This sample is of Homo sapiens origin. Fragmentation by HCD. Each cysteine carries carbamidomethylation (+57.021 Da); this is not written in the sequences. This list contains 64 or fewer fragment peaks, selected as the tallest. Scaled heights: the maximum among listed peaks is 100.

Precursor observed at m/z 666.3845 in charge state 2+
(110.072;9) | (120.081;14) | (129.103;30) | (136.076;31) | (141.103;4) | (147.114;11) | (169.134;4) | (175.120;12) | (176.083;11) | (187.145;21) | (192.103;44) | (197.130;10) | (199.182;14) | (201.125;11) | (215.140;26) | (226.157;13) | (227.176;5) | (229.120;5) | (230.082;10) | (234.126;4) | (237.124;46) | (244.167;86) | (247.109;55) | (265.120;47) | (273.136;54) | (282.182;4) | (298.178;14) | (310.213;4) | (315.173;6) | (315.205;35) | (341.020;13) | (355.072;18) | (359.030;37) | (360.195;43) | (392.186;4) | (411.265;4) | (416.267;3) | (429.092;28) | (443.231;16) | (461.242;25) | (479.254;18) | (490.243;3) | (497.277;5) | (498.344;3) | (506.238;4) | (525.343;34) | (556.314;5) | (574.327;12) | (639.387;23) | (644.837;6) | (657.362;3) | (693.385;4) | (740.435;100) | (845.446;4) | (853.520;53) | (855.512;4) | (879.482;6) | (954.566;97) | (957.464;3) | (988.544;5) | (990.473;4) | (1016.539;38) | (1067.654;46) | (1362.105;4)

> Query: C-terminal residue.
Lysine (K)

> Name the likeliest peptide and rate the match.
YTITLTNPLAPK
Confidence: 99%

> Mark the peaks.
129.103: y1-H2O
136.076: Imm-Y
147.114: y1
187.145: internal-TI-CO
197.130: internal-TI-H2O
215.140: internal-TI
226.157: y2-H2O
237.124: a2
244.167: y2
247.109: b2-H2O
265.120: b2
282.182: internal-PLA
298.178: y3-NH3
315.205: y3
360.195: b3-H2O
411.265: y4-NH3
461.242: b4-H2O
479.254: b4
525.343: y5
574.327: b5-H2O
639.387: y6
693.385: b6
740.435: y7
853.520: y8
954.566: y9
1067.654: y10